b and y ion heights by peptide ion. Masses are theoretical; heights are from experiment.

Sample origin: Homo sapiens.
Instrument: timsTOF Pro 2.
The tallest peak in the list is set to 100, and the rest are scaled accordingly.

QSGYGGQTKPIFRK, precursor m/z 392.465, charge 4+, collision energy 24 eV
273.12 21 b3
330.71 26 y5²⁺
436.18 25 b4
450.28 20 y3
537.82 24 y9²⁺
550.23 22 b6
563.37 23 y4
566.34 41 y10²⁺
660.42 100 y5
788.51 39 y6
889.56 12 y7

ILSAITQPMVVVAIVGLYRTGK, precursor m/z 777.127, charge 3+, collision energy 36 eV
227.18 24 b2
314.21 100 b3
385.24 48 b4
461.28 44 y4
498.33 52 b5
503.81 4 y9²⁺
599.38 39 b6
624.35 46 y5
687.93 68 y13²⁺
727.43 34 b7
737.43 21 y6
794.45 72 y7
801.97 46 y15²⁺
866.00 48 y16²⁺
893.52 29 y8
916.53 51 y17²⁺
973.07 28 y18²⁺
1006.60 30 y9
1008.59 44 y19²⁺
1052.10 42 y20²⁺
1054.60 22 b10
1077.64 20 y10
1176.71 43 y11
1275.78 12 y12
1602.94 25 y15

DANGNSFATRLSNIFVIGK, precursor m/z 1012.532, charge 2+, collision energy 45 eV
416.29 45 y4
472.18 66 b5
563.36 60 y5
877.51 48 y8
1234.58 56 b12
1348.62 100 b13

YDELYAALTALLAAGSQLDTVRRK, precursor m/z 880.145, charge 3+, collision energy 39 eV
279.10 43 b2
408.14 59 b3
521.22 64 b4
615.85 25 y11²⁺
651.37 41 y12²⁺
684.29 33 b5
707.91 38 y13²⁺
755.32 39 b6
764.45 25 y14²⁺
799.97 7 y15²⁺
826.36 43 b7
850.49 45 y16²⁺
907.04 32 y17²⁺
939.45 22 b8
942.55 92 y18²⁺
978.07 33 y19²⁺
1059.61 100 y20²⁺
1102.63 25 y9
1111.53 3 b10
1116.15 21 y21²⁺
1180.67 32 y22²⁺
1224.61 17 b11
1238.18 17 y23²⁺

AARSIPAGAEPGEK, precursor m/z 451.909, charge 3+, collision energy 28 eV
276.16 48 y2
299.18 45 b3
333.18 32 y3
334.20 33 b7²⁺
386.21 66 b4
428.21 39 y9²⁺
430.23 86 y4
499.30 100 b5
559.27 22 y5
630.31 25 y6
667.39 41 b7
687.33 38 y7
724.41 23 b8
758.37 40 y8
795.45 35 b9
855.42 18 y9

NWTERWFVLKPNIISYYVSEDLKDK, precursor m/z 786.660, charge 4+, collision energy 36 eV
262.14 33 y2
301.13 44 b2
390.23 24 y3
402.18 26 b3
467.25 27 y8²⁺
503.32 14 y4
548.78 26 y9²⁺
560.27 8 b8²⁺
618.35 32 y5
673.83 17 y11²⁺
687.32 11 b5
730.37 33 y12²⁺
747.39 11 y6
786.41 100 b12²⁺
786.91 81 y13²⁺
834.42 62 y7
842.95 21 b13²⁺
873.40 7 b6
892.46 36 y15²⁺
899.49 26 b14²⁺
933.49 27 y8
943.01 17 b15²⁺
1020.47 6 b7
1024.54 25 b16²⁺
1096.55 18 y9
1106.07 19 b17²⁺
1119.54 9 b8
1155.61 16 b18²⁺
1232.62 2 b9
1259.62 11 y10
1346.65 10 y11
1377.70 7 b22²⁺

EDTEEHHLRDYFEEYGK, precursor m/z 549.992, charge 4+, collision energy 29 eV
204.13 84 y2
346.12 66 b3
367.20 60 y3
371.14 36 b6²⁺
386.68 85 y6²⁺
496.21 44 b8²⁺
496.24 75 y4
603.77 70 y9²⁺
625.28 100 y5
660.32 52 y10²⁺
728.85 65 y11²⁺
741.27 30 b6
786.84 58 b12²⁺
797.38 54 y12²⁺
861.90 37 y13²⁺
915.88 27 b14²⁺
926.42 53 y14²⁺
935.41 55 y7
976.94 58 y15²⁺
1050.44 40 y8

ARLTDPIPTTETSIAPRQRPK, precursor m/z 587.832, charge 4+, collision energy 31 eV
426.76 26 y7²⁺
442.28 16 b4
483.27 33 b9²⁺
557.30 100 b5
577.34 19 y10²⁺
641.86 34 y11²⁺
654.36 69 b6
692.36 2 b13²⁺
692.39 29 y12²⁺
742.91 20 y13²⁺
767.44 28 b7
784.42 4 b15²⁺
791.44 49 y14²⁺
852.52 20 y7
965.54 14 b9

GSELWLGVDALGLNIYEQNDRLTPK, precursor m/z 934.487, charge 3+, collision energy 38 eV
244.17 55 y2
274.10 63 b3
387.19 100 b4
550.79 49 y9²⁺
573.27 66 b5
614.40 57 y5
686.35 83 b6
743.37 59 b7
830.94 78 y14²⁺
842.44 79 b8
843.47 31 y7
887.48 43 y15²⁺
923.00 38 y16²⁺
971.53 44 y8
980.51 54 y17²⁺
1028.50 6 b10
1030.04 52 y18²⁺
1058.56 94 y19²⁺
1115.10 80 y20²⁺
1208.14 53 y21²⁺
1264.68 14 y22²⁺